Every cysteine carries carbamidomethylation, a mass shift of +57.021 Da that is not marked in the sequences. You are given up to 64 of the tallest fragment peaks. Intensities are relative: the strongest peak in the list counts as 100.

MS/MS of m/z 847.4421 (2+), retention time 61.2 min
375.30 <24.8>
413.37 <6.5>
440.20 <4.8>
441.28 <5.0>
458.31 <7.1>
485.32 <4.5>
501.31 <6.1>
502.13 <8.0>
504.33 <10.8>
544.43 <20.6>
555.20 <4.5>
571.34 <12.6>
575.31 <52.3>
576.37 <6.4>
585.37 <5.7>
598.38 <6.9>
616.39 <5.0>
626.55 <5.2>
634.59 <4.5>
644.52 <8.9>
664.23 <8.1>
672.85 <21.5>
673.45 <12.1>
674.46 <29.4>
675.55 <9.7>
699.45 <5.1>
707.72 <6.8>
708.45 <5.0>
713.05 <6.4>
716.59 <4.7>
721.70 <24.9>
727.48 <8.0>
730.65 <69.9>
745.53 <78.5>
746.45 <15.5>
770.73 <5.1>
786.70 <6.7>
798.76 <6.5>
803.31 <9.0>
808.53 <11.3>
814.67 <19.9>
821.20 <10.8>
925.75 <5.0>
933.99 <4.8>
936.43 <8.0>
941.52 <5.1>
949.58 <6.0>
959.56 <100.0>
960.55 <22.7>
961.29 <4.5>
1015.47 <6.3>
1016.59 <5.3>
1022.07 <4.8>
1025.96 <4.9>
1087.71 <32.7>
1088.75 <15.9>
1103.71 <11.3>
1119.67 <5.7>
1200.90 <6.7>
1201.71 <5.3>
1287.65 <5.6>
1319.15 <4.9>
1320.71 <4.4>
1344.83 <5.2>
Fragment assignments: 375.30 is y3 +LSR; 504.33 is y4 +E; 575.31 is y5 +A; 674.46 is y6 +V; 745.53 is y7 +A; 959.56 is y9 +DV; 1087.71 is y10 +K; 544.43 is y10²⁺; 1200.90 is y11 +L; 644.52 is y12²⁺ +S; 1344.83 is y13 +G; 672.85 is y13²⁺; 730.65 is y14²⁺ +N(+0.98); 949.58 is b9; 1119.67 is b11 +AV; 727.48 is y7-H2O; 941.52 is y9-H2O; 576.37 is y5 13C; 675.55 is y6 13C; 746.45 is y7 13C; 960.55 is y9 13C; 1088.75 is y10 13C; 1201.71 is y11 13C
Best candidate: SFN(+0.98)GSLKDVAVAELSR (confidence 98%)
Formula: C73H120N20O26 | Calculated monoisotopic mass: 1692.8683 Da | Precursor mass error: +0.8 ppm | Intensity explained: 65% | Bonds covered: 11 of 15 | Residues whose order the peaks leave open: S1-F2, D8-V9, L14-R16

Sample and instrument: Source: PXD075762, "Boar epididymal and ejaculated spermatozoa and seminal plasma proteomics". Sample species: Sus scrofa domesticus. Sample details: strain: Pietrain; material: epididymal spermatozoa; health: mature fertile; fraction: gel band 14; extract: SDS extraction, SDS-PAGE in-gel tryptic digest. Enzyme used for proteolysis: trypsin. Mass spectrometer: LTQ Orbitrap Velos. Fragmentation method: CID. Fragment m/z values are accurate only to about 0.5.